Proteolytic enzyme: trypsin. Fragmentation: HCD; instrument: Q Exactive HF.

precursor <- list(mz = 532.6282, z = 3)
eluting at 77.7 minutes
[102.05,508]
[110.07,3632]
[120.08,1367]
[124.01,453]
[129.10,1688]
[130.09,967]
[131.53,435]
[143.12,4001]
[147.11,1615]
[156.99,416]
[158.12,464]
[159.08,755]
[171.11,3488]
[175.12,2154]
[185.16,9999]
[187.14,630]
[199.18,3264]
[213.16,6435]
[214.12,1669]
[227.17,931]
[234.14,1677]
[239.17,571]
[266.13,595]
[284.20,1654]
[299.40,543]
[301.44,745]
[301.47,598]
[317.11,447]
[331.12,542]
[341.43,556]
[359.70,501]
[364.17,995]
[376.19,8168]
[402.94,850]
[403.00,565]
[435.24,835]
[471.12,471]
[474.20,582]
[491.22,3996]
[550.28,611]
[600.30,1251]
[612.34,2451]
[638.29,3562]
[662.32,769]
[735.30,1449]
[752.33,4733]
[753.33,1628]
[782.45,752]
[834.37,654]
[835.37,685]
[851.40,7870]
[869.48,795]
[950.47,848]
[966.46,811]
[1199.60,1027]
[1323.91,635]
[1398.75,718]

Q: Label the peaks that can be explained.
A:
147.11  y1
234.14  y2
612.34  y6
782.45  y8
869.48  y9
435.24  y9²⁺
1199.60  y13
600.30  y13²⁺
171.11  b2
284.20  b3
129.10  y1-H2O
130.09  y1-NH3
143.12  a2
266.13  int GHA
317.11  int GGDS
331.12  int TGGD
110.07  imm H

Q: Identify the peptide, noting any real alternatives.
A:
1. AVLITGGDSGIGHALSK - confident

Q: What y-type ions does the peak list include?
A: y1, y2, y6, y8, y9 and y13.